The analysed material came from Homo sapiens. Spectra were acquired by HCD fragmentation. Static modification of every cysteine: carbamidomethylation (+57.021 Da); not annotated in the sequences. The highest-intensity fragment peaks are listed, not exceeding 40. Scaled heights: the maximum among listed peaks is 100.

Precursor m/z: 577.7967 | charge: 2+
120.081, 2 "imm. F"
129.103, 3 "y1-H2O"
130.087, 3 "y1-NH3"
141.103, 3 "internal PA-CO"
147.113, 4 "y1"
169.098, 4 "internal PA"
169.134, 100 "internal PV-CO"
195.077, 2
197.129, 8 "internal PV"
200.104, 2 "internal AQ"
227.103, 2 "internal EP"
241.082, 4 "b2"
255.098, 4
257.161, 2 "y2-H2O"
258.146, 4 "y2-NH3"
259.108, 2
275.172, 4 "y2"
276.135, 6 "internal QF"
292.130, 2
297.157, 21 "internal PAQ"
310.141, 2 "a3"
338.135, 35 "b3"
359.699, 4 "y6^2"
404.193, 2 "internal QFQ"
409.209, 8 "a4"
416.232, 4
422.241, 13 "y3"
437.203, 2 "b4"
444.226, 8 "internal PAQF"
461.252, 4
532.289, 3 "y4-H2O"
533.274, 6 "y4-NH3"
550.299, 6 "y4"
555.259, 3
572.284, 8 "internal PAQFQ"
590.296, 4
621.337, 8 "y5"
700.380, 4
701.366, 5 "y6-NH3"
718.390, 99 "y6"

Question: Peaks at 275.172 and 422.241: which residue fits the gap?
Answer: For a gap of 147.069, the match is phenylalanine (F), with residue mass 147.068.

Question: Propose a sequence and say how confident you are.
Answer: [Gln->pyro-Glu]-QEPVPAQFQK
Est. probability: 99%

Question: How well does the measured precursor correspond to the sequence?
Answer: The calculated m/z is 577.7957, so the error is +1.8 ppm.